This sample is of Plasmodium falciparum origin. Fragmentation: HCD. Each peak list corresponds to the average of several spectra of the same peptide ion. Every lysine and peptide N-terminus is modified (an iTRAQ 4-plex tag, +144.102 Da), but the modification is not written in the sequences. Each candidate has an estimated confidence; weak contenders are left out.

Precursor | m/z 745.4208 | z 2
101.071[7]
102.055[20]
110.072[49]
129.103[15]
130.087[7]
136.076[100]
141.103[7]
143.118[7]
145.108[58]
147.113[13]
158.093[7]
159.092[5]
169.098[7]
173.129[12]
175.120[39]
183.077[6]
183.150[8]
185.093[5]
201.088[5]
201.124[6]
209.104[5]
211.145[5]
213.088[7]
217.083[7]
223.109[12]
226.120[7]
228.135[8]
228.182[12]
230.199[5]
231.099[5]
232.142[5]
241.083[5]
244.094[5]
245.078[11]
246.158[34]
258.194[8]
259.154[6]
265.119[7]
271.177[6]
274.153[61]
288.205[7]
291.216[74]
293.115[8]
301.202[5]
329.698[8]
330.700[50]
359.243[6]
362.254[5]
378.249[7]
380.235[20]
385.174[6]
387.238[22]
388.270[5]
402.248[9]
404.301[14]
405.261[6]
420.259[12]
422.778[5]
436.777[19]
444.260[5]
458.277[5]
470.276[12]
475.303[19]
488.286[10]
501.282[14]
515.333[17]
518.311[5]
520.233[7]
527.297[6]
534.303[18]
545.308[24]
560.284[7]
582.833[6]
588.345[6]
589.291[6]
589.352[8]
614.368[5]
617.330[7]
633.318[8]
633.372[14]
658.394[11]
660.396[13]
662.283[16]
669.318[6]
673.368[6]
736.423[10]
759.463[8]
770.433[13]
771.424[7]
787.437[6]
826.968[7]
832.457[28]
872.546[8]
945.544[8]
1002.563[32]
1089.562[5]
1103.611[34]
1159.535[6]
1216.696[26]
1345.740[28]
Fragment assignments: 102.055 [Imm-E], 145.108 [tag ion], 158.093 [y1-NH3], 175.120 [y1], 246.158 [a1], 271.177 [y2-NH3], 274.153 [b1], 288.205 [y2], 359.243 [a2], 387.238 [b2], 470.276 [b3-H2O], 488.286 [b3], 515.333 [y4], 527.297 [b4-H2O], 545.308 [b4], 658.394 [b5], 736.423 [p-H2O++], 832.457 [y7], 945.544 [y8], 1002.563 [y9], 1089.562 [b9], 1103.611 [y10], 1216.696 [y11]
Best hit: ELTGISTENIIR
Chance of being right: 0.99
Elemental formula: C61[13C]3H112N17[15N]O22 | Intensity explained: 35% | Bond coverage: 9 of 11